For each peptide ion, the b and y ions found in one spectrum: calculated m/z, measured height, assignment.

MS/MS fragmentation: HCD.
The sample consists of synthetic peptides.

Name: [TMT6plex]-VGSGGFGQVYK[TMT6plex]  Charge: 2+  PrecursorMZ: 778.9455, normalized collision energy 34
329.239 1.000 "b_1"
376.276 0.970 "y_1"
386.260 0.310 "b_2"
473.292 0.310 "b_3"
530.314 0.190 "b_4"
539.339 0.890 "y_2"
587.335 0.240 "b_5"
614.830 0.020 "y_10++"
638.407 0.340 "y_3"
734.403 0.250 "b_6"
766.466 0.100 "y_4"
791.425 0.190 "b_7"
823.488 0.320 "y_5"
919.484 0.470 "b_8"
970.556 0.110 "y_6"
1018.552 0.350 "b_9"
1027.577 0.110 "y_7"
1084.599 0.200 "y_8"
1171.631 0.140 "y_9"
1181.615 0.210 "b_10"
1228.652 0.590 "y_10"

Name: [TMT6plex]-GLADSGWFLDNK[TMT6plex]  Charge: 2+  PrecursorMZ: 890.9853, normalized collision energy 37
287.192 0.250 "b_1"
376.276 0.320 "y_1"
400.276 0.290 "b_2"
471.313 0.160 "b_3"
490.319 1.000 "y_2"
586.340 0.730 "b_4"
605.346 0.210 "y_3"
673.372 0.120 "b_5"
718.430 0.140 "y_4"
730.393 0.180 "b_6"
865.498 0.120 "y_5"
916.473 0.150 "b_7"
1051.577 0.050 "y_6"
1063.541 0.130 "b_8"
1108.599 0.050 "y_7"
1176.625 0.040 "b_9"
1195.631 0.110 "y_8"
1291.652 0.100 "b_10"
1310.658 0.030 "y_9"
1381.695 0.040 "y_10"

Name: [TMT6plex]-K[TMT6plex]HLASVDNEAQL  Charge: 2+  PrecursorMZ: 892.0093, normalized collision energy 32
260.160 0.040 "y_2"
547.858 0.160 "b_6++"
587.428 0.110 "b_1"
605.371 0.630 "b_7++"
662.393 0.330 "b_8++"
724.487 0.090 "b_2"
726.914 1.000 "b_9++"
762.433 0.930 "b_10++"
826.462 0.600 "b_11++"
837.571 0.090 "b_3"
908.608 0.090 "b_4"
995.640 0.040 "b_5"
1094.709 0.040 "b_6"
1209.736 0.090 "b_7"
1323.779 0.030 "b_8"
1452.821 0.040 "b_9"
1523.858 0.050 "b_10"

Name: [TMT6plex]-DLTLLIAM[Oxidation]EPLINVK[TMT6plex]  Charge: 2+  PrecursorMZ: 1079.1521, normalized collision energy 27
345.197 0.286 "b_1"
376.276 0.714 "y_1"
458.281 0.286 "b_2"
475.344 0.286 "y_2"
559.329 0.428 "b_3"
589.387 0.714 "y_3"
672.413 0.714 "b_4"
702.471 0.143 "y_4"
785.497 1.000 "b_5"
898.581 1.000 "b_6"
912.608 0.714 "y_6"
969.618 0.428 "b_7"
1041.651 0.286 "y_7"
1188.686 0.143 "y_8"
1245.696 0.286 "b_9"
1259.723 0.428 "y_9"
1372.807 0.143 "y_10"

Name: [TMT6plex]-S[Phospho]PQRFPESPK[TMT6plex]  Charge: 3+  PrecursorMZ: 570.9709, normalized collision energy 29
237.168 0.030 "y_2++"
280.684 0.010 "y_3++"
376.276 0.160 "y_1"
389.694 0.350 "b_4++"
393.732 0.070 "y_5++"
397.169 0.430 "b_1"
463.228 0.170 "b_5++"
467.266 0.030 "y_6++"
473.328 0.210 "y_2"
511.755 0.030 "b_6++"
545.316 0.100 "y_7++"
560.361 0.180 "y_3"
576.276 0.130 "b_7++"
619.792 0.020 "b_8++"
622.280 0.030 "b_3"
657.872 1.000 "y_9++"
689.403 0.040 "y_4"
778.381 0.060 "b_4"
786.456 0.180 "y_5"
933.524 0.080 "y_6"

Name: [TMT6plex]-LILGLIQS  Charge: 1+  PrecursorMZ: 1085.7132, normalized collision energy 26
234.108 0.020 "y_2"
343.254 0.120 "b_1"
456.338 0.320 "b_2"
569.422 0.400 "b_3"
626.444 0.290 "b_4"
630.382 0.020 "y_6"
739.528 0.790 "b_5"
743.466 0.040 "y_7"
852.612 1.000 "b_6"
980.671 0.680 "b_7"

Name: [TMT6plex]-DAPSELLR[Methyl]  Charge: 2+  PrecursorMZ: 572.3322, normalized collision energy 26
189.135 1.000 "y_1"
302.219 0.040 "y_2"
345.197 0.580 "b_1"
415.303 0.310 "y_3"
416.234 0.280 "b_2"
600.319 0.030 "b_4"
728.430 0.210 "y_6"
729.362 0.320 "b_5"
799.467 0.270 "y_7"
842.446 0.250 "b_6"
955.530 0.470 "b_7"